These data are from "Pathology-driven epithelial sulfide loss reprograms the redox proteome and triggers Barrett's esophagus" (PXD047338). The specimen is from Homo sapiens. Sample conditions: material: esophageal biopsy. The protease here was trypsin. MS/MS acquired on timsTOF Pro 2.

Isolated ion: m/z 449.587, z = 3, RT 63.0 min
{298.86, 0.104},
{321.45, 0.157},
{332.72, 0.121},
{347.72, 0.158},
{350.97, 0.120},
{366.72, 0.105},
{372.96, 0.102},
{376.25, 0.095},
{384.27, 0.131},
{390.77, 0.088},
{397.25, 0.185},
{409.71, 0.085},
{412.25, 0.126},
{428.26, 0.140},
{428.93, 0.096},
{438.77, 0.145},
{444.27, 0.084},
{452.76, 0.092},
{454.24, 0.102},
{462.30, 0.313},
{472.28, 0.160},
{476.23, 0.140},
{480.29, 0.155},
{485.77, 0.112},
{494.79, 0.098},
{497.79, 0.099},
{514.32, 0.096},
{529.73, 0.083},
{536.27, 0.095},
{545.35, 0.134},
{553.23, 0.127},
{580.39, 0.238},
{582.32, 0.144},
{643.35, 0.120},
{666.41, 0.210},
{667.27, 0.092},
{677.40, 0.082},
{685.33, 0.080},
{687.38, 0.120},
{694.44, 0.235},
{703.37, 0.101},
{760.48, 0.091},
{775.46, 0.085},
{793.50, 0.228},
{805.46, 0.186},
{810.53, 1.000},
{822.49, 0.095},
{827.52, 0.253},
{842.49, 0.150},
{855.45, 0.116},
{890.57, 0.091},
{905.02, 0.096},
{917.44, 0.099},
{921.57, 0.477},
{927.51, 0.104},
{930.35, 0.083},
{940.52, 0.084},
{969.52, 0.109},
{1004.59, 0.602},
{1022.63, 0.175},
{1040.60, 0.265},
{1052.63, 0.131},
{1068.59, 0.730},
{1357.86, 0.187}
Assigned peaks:
b3: 384.27
b5: 580.39
b6: 694.44
b6^2: 347.72
b7: 793.50
b7^2: 397.25
b8: 921.57
b9: 1068.59
b6-NH3: 677.40
b9-CH4SO: 1004.59
a9: 1040.60
parent-CH4SO^3: 428.26
internal-PVNVQM(+15.99): 685.33
Top hit: VRKPVNVQM(+15.99)LF - 95%
Molecular formula: C61H103N17O15S
Explained intensity: 33%
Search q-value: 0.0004
Taxon: Homo sapiens
Precursor neutral mass: 1345.739 Da
Peptide ends: one end was not made by the enzyme
Stretches of unproven order: V1-K3, P4-V5, L10-F11